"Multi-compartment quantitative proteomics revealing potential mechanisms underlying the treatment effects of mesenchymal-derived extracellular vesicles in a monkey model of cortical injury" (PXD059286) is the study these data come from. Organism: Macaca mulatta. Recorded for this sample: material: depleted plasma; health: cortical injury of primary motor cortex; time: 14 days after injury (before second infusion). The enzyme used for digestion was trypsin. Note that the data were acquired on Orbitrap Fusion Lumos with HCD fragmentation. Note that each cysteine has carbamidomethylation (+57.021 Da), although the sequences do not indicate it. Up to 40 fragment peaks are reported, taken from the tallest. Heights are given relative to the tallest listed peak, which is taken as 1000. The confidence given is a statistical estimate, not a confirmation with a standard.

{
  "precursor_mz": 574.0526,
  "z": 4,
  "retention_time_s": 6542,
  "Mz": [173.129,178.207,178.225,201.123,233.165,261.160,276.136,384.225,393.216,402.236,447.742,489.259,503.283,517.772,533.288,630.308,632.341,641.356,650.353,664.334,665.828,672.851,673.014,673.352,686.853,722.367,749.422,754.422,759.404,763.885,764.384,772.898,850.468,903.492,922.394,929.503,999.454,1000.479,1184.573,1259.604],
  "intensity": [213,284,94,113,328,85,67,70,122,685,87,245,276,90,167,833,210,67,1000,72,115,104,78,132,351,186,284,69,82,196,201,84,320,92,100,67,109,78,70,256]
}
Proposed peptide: LFKDIHFEGGDIATVFTPSAK
Confidence in the match: 99%
Could also be: none found
Molecular formula: C107H161N25O31 | Precursor error: +1.0 ppm | Matched intensity: 70% | Bonds covered: 10 of 20 | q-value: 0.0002 | Order not fixed by the main ion series: L1-F2, K3-H6, F7-E8, G9-D11, P18-K21
Labelled peaks:
- 201.12: y2-NH3+
- 233.17: a2+
- 261.16: b2+
- 384.23: y4-H2O+
- 402.24: y4+
- 503.28: y5+
- 630.31: b11++
- 632.34: y13++
- 650.35: y6+
- 686.85: b12++
- 722.37: b13++
- 749.42: y7+
- 754.42: b6+
- 763.89: b14-H2O++
- 764.38: b14-NH3++
- 772.90: b14++
- 850.47: y8+
- 903.49: y9-H2O+
- 1259.60: b11+